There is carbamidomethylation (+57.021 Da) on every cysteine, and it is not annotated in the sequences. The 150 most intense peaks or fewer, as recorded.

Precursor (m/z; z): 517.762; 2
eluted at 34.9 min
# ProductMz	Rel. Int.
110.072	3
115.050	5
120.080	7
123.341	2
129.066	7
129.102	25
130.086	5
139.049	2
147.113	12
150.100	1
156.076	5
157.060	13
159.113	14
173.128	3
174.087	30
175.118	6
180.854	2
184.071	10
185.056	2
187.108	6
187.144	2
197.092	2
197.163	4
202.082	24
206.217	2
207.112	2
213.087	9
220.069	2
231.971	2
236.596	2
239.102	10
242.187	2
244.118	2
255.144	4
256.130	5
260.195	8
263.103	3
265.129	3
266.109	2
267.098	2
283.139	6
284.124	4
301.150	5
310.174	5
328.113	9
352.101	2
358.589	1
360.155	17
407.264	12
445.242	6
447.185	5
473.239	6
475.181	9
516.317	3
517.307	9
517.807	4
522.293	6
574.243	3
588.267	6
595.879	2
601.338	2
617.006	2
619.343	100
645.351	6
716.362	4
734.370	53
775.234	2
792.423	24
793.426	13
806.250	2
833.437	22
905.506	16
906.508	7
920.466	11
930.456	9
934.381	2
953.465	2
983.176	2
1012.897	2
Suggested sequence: NSVDPDFLK, 0.99
Mods: none; Formula: C46H71N11O16; Calculated monoisotopic mass: 1033.5080 Da; Matched intensity: 66%; From protein: Cytoplasmic dynein 2 heavy chain 1 (DYNC2H1, Q8NCM8); Neutral mass: 1033.509 Da; Order not shown by the fragments: none
Annotation:
- Imm-F, 120.080
- y1-H2O+, 129.102
- y1-NH3+, 130.086
- y1+, 147.113
- SV-CO internal, 159.113
- a2+, 174.087
- b2-H2O+, 184.071
- b2-NH3+, 185.056
- SV internal, 187.108
- b2+, 202.082
- DP internal, 213.087
- y2-H2O+, 242.187
- y2+, 260.195
- DF internal, 263.103
- b3-H2O+, 283.139
- b3-NH3+, 284.124
- b3+, 301.150
- y5++, 310.174
- DPD internal, 328.113
- PDF internal, 360.155
- y3+, 407.264
- PDFL internal, 473.239
- DPDF internal, 475.181
- y4+, 522.293
- y5-H2O+, 601.338
- y5+, 619.343
- y6-H2O+, 716.362
- y6+, 734.370
- y7+, 833.437
- y8+, 920.466

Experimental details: Sample origin: Homo sapiens. The digestion used trypsin. Fragmentation method: HCD.